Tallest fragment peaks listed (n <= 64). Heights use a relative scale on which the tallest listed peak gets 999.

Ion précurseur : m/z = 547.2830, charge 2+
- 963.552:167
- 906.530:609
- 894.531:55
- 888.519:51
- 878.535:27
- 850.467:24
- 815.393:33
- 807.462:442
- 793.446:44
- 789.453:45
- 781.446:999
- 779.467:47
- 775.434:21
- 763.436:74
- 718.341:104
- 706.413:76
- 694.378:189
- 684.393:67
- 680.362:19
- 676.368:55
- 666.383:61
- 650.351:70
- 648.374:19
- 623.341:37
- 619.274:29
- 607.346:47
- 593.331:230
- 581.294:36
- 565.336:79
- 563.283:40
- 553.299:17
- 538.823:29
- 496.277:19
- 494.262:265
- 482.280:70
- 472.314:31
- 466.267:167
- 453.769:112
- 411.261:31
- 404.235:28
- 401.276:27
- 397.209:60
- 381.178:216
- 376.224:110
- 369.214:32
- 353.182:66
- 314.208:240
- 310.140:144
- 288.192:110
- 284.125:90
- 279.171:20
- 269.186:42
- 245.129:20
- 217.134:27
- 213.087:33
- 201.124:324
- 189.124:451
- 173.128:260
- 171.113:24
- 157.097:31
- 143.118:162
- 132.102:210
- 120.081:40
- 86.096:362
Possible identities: {"VQEDFVPFL": "high, 90%"}
Mods: none
Theoretical neutral mass: 1092.5492 Da
Explained intensity: 12%
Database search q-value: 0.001
Protein match: Serine/threonine-protein phosphatase 2A regulatory subunit B'' subunit beta (PPP2R3B, Q9Y5P8)
Protein's organism: Homo sapiens
Observed mass: 1092.551 Da
Order not shown by the fragments: V1-F5
Peak labels:
- 963.552:167 [unknown]
- 906.530:609 [unknown]
- 894.531:55 [unknown]
- 888.519:51 [unknown]
- 878.535:27 [unknown]
- 850.467:24 [unknown]
- 815.393:33 [b_7]
- 807.462:442 [unknown]
- 793.446:44 [unknown]
- 789.453:45 [unknown]
- 781.446:999 [unknown]
- 779.467:47 [unknown]
- 775.434:21 [unknown]
- 763.436:74 [unknown]
- 718.341:104 [b_6]
- 706.413:76 [unknown]
- 694.378:189 [unknown]
- 684.393:67 [unknown]
- 680.362:19 [unknown]
- 676.368:55 [unknown]
- 666.383:61 [unknown]
- 650.351:70 [unknown]
- 648.374:19 [unknown]
- 623.341:37 [unknown]
- 619.274:29 [b_5]
- 607.346:47 [unknown]
- 593.331:230 [unknown]
- 581.294:36 [unknown]
- 565.336:79 [unknown]
- 563.283:40 [unknown]
- 553.299:17 [unknown]
- 538.823:29 [unknown]
- 496.277:19 [unknown]
- 494.262:265 [unknown]
- 482.280:70 [unknown]
- 472.314:31 [unknown]
- 466.267:167 [unknown]
- 453.769:112 [unknown]
- 411.261:31 [unknown]
- 404.235:28 [unknown]
- 401.276:27 [unknown]
- 397.209:60 [unknown]
- 381.178:216 [unknown]
- 376.224:110 [y_3]
- 369.214:32 [unknown]
- 353.182:66 [unknown]
- 314.208:240 [unknown]
- 310.140:144 [unknown]
- 288.192:110 [unknown]
- 284.125:90 [unknown]
- 279.171:20 [y_2]
- 269.186:42 [unknown]
- 245.129:20 [unknown]
- 217.134:27 [unknown]
- 213.087:33 [unknown]
- 201.124:324 [unknown]
- 189.124:451 [unknown]
- 173.128:260 [unknown]
- 171.113:24 [unknown]
- 157.097:31 [unknown]
- 143.118:162 [unknown]
- 132.102:210 [y_1]
- 120.081:40 [F immonium]
- 86.096:362 [L/I immonium]
Probably co-isolated: SLLPPDALVGL, 2+, precursor 547.83. Ions: 189.124 y_2, 201.124 b_2, 288.192 y_3, 314.208 b_3, 401.276 y_4, 411.261 b_4, 472.314 y_5, 623.341 b_6, 684.393 y_7, 694.378 b_7, 781.446 y_8, 807.462 b_8, 894.531 y_9, 906.530 b_9, 963.552 b_10

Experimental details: The sample was sourced from Homo sapiens. The sample: run type: fraction series; strain: SK-N-MC expressing HLA-A*02:01; material: cells; health: Ewing sarcoma; treatment: untreated; extract: HLA class I peptides (bb7.2 immunoprecipitation); fraction: 10. Which protease was used? None; the peptides were measured undigested. The mass spectrometer was Orbitrap Fusion.